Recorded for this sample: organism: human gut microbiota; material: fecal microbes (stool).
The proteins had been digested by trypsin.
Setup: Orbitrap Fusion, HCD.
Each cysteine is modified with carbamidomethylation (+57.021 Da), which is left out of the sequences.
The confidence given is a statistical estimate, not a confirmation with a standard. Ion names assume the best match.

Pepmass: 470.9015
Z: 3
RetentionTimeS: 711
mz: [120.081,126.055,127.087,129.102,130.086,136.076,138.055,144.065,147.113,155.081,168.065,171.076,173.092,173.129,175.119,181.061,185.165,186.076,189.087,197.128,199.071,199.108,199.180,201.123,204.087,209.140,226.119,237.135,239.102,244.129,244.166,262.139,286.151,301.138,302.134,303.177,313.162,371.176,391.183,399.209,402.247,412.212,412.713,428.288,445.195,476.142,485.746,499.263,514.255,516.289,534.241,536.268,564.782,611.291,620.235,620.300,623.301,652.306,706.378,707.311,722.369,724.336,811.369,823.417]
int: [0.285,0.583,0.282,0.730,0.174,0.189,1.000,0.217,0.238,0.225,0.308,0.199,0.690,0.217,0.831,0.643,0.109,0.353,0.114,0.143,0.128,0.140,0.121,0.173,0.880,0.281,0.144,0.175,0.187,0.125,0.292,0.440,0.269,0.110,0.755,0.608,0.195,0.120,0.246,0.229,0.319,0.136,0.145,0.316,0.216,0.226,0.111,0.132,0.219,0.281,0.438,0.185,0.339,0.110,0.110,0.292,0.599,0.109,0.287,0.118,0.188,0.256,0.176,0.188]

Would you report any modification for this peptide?
No.

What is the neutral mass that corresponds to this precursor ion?
The expression (m/z − 1.00728) × 3 evaluates to 1409.683 Da.

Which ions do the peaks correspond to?
175.12: y1 | 399.21: y3 | 536.27: y4 | 623.30: y5 | 722.37: y6 | 823.42: y7 | 412.21: y7++ | 485.75: y8++ | 514.26: y9++ | 564.78: y10++ | 155.08: b2 | 620.30: y11-NH3++ | 127.09: a2 | 120.08: F immonium | 412.71: y7++ M+1

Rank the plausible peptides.
1. GPQTGFTVSHSHR | firm, 99%

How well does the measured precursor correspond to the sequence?
By calculation the m/z is 470.9006, which means an error of +1.9 ppm.